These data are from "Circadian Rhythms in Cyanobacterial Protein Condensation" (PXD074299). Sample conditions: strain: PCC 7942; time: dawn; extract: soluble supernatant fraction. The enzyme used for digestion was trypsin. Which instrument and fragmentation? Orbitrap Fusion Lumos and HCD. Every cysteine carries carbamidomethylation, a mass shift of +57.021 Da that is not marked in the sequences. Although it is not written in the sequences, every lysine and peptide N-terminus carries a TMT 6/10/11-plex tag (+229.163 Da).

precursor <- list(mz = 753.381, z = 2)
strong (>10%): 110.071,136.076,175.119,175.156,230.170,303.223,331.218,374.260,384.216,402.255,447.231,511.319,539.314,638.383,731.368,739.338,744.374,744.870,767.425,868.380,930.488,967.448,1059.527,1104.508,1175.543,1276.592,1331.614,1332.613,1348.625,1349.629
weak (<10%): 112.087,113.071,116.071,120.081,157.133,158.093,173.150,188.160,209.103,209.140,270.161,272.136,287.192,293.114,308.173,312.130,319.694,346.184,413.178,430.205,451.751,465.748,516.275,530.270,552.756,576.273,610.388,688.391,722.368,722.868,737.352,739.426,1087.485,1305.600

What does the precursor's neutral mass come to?
1504.747 Da = 2 × (m/z − 1.00728).

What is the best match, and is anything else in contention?
  TAHVEYETGNR (confidence 99%)

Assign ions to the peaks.
110.071 = imm(H), 112.087 = imm(R-17), 136.076 = imm(Y), 158.093 = y1-17, 175.119 = y1, 209.103 = AH internal, 230.170 = intact tag, 272.136 = y2-17, 293.114 = EY internal, 303.223 = a1, 308.173 = AHV internal, 331.218 = b1, 346.184 = y3, 374.260 = a2, 384.216 = b5^2, 402.255 = b2, 430.205 = y4-17, 447.231 = y4, 465.748 = b6^2, 511.319 = a3, 530.270 = b7^2, 539.314 = b3, 552.756 = y9^2, 576.273 = y5, 610.388 = a4, 638.383 = b4, 739.338 = y6, 739.426 = a5, 744.374 = precursor-18^2, 744.870 = precursor-17^2, 767.425 = b5, 868.380 = y7, 930.488 = b6, 967.448 = y8, 1059.527 = b7, 1087.485 = y9-17, 1104.508 = y9, 1175.543 = y10

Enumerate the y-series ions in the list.
y1, y3, y4, y5, y6, y7, y8, y9 and y10.

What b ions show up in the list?
b1, b2, b3, b4, b5, b6 and b7.

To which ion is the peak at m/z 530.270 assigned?
The peak at m/z 530.270 belongs to b7^2, i.e. the first 7 residues (TAHVEYE), charge 2+.